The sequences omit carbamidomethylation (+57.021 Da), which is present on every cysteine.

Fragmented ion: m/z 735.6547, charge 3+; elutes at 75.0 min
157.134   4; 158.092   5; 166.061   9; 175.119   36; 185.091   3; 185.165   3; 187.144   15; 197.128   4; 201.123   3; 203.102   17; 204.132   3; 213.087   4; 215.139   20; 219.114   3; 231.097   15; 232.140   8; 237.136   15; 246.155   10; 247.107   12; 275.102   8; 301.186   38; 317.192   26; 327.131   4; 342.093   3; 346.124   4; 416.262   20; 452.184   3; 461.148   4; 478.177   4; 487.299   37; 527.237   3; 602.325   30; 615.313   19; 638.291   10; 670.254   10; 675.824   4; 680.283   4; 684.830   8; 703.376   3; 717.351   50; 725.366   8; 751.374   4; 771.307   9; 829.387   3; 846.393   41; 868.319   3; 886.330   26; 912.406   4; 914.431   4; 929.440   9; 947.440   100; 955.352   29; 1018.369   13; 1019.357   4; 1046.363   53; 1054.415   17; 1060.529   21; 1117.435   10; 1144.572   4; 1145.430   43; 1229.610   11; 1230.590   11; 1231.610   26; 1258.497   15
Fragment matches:
- 175.119: y1 +R
- 246.155: y2 +A
- 317.192: y3 +A
- 416.262: y4 +V
- 487.299: y5 +A
- 602.325: y6 +D
- 717.351: y7 +D
- 846.393: y8 +E
- 947.440: y9 +T
- 1060.529: y10 +I
- 275.102: b2 +[Gln->pyro-Glu]-QY
- 670.254: b6
- 771.307: b7 +T
- 886.330: b8 +D
- 1046.363: b9 +C
- 1145.430: b10 +V
- 680.283: b12^2+ +IT
- 158.092: y1-NH3
- 868.319: b8-H2O
- 247.107: a2
- 1018.369: a9
- 1117.435: a10
- 187.144: int IT-CO
- 197.128: int IT-H2O
- 203.102: int TE-CO
- 213.087: int TE-H2O
- 215.139: int IT
- 231.097: int TE
- 346.124: int TED
- 461.148: int TEDD
Sequences that fit: {"[Gln->pyro-Glu]-QYGSNHTDCVITEDDAVAAR": "99%"}
Modified residues: cyclisation to pyroglutamate on the N-terminus
Molecular formula: C90H137N27O36S
Calculated mass: 2203.9440 Da
Error: -0.8 ppm
Bonds covered: 15 of 19
From protein: Gamma-glutamyl phosphate reductase (proA, Q5LRY6)
Residues: 335-354
Protein's organism: Ruegeria pomeroyi
Neutral mass: 2203.942 Da
Residues the ladder does not order: Q1-Y2, G3-H6

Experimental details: Organisms in this study: Alteromonas macleodii and Ruegeria pomeroyi DSS-3. Sample conditions: strain: DSS-3; material: cells; medium: acetate. Cleaved with trypsin. Acquired on Orbitrap Fusion.